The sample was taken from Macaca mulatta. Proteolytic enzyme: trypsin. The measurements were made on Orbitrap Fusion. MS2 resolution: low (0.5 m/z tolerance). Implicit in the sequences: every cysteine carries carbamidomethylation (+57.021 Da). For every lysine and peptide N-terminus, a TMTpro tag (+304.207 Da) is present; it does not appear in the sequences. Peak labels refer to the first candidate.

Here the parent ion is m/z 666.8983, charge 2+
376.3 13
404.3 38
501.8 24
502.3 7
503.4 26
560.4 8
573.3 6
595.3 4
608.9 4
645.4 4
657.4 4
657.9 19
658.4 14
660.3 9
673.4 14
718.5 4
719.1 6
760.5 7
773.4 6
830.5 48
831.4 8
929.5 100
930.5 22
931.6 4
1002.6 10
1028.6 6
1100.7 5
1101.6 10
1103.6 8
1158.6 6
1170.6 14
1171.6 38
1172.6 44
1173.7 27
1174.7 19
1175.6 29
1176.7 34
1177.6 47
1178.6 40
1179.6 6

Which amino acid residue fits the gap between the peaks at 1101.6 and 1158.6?
The difference is 57.0, which corresponds to glycine (G), residue mass 57.0.

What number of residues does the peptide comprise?
The peptide has 11 residues.

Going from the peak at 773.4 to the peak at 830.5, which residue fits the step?
gap=57.1; residue=glycine (G); residue mass=57.0

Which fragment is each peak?
- 376.3: a1
- 404.3: b1
- 503.4: b2
- 560.4: b3
- 573.3: y6
- 645.4: a4
- 657.9: precursor-H2O++
- 660.3: y7
- 673.4: b4
- 760.5: b5
- 773.4: y8
- 830.5: y9
- 831.4: y9 isotope
- 929.5: y10
- 930.5: y10 isotope
- 1002.6: b8
- 1101.6: b9
- 1158.6: b10

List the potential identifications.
{"VVGLSGNAVGR": 0.99}

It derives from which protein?
Lipocalin 2 (LCN2, H9H4D4), residues 92 to 102 (shared; other genes: 1).

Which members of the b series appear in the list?
b1, b2, b3, b4, b5, b8, b9 and b10.

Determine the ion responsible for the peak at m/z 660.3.
mz=660.3; ion=y7; description=the last 7 residues (SGNAVGR), charge 1+

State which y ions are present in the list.
y6, y7, y8, y9 and y10.